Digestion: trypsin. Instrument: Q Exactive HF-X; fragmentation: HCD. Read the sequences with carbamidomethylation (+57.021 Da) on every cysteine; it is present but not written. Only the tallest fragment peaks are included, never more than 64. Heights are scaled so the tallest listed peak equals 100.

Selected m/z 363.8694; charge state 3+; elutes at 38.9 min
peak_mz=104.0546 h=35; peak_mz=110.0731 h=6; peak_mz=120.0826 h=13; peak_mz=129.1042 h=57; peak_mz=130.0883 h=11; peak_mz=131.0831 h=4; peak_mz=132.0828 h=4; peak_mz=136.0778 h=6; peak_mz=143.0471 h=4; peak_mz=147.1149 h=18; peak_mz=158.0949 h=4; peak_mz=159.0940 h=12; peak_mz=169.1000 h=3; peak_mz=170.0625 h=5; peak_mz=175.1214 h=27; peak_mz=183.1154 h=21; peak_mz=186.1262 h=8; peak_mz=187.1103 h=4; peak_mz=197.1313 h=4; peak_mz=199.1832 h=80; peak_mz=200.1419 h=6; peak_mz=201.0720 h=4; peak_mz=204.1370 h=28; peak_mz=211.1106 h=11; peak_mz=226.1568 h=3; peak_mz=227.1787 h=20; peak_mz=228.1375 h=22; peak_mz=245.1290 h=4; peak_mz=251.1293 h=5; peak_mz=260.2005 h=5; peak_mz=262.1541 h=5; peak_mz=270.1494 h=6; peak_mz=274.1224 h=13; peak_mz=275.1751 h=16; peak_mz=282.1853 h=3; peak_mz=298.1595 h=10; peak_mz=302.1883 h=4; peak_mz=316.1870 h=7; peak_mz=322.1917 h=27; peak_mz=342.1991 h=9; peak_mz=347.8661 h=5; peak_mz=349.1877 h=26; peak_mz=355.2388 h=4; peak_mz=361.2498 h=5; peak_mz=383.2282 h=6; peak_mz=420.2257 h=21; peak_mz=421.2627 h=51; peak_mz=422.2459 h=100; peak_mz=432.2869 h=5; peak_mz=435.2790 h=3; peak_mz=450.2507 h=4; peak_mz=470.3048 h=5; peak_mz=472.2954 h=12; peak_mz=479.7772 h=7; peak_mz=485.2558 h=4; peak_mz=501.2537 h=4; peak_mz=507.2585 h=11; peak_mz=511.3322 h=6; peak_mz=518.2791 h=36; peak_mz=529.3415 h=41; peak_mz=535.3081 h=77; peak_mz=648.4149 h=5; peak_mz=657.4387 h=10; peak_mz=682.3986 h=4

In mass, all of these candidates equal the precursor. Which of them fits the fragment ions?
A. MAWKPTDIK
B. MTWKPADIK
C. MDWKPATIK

C fits best.

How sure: 99%
Interpreted peaks: 129.10 [y1-H2O], 529.34 [y5], 104.05 [immonium M], 147.11 [y1], 159.09 [immonium W], 130.09 [y1-NH3], 657.44 [y6], 479.78 [y8 2+], 511.33 [y5-H2O], 260.20 [y2], 432.29 [y4], 361.25 [y3]